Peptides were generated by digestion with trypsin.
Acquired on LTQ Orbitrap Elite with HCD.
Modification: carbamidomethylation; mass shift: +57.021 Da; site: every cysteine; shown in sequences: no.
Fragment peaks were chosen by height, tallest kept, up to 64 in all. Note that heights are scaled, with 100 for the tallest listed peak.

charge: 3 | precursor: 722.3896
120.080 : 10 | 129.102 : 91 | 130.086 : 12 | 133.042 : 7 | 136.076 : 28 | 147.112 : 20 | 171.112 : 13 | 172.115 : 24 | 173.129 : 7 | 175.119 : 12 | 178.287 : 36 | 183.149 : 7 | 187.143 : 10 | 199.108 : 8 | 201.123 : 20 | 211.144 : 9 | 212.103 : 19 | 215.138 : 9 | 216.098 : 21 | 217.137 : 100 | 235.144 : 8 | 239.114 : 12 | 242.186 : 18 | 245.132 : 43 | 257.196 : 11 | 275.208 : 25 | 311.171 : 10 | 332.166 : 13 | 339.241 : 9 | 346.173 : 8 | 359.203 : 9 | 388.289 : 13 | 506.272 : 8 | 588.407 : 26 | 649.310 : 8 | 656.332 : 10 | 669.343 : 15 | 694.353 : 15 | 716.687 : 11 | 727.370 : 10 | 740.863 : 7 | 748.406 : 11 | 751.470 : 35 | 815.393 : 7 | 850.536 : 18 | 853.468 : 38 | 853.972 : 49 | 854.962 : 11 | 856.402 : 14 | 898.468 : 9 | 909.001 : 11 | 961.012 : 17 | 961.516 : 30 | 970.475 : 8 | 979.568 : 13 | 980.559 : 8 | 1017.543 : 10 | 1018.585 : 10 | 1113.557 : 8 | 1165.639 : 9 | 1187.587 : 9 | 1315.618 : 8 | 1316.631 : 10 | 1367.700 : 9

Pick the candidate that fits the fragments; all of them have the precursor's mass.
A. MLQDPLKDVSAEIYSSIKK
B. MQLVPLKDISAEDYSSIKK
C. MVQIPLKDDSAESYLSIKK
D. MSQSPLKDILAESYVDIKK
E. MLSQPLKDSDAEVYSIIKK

E, namely MLSQPLKDSDAEVYSIIKK. Series b and y, matched ions: 6 for A, 4 for B, 6 for C, 5 for D and 16 for E.

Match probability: 0.99
Assignments: 129.102 y(1)-H2O | 130.086 y(1)-NH3 | 136.076 immonium Y | 147.112 y(1) | 173.129 LS-CO internal | 183.149 PL-CO internal | 201.123 LS internal | 211.144 PL internal | 216.098 SQ internal | 217.137 a(2) | 242.186 LK internal | 245.132 b(2) | 257.196 y(2)-H2O | 275.208 y(2) | 332.166 b(3) | 388.289 y(3) | 588.407 y(5) | 649.310 b(12)-H2O++ | 748.406 y(13)++ | 751.470 y(6) | 850.536 y(7) | 853.468 y(15)++ | 853.972 y(15)++ isotope | 909.001 y(16)-NH3++ | 961.012 y(17)++ | 961.516 y(17)++ isotope | 979.568 y(8) | 1017.543 y(18)++ | 1165.639 y(10) | 1315.618 b(12) | 1316.631 b(12) isotope | 1367.700 y(12)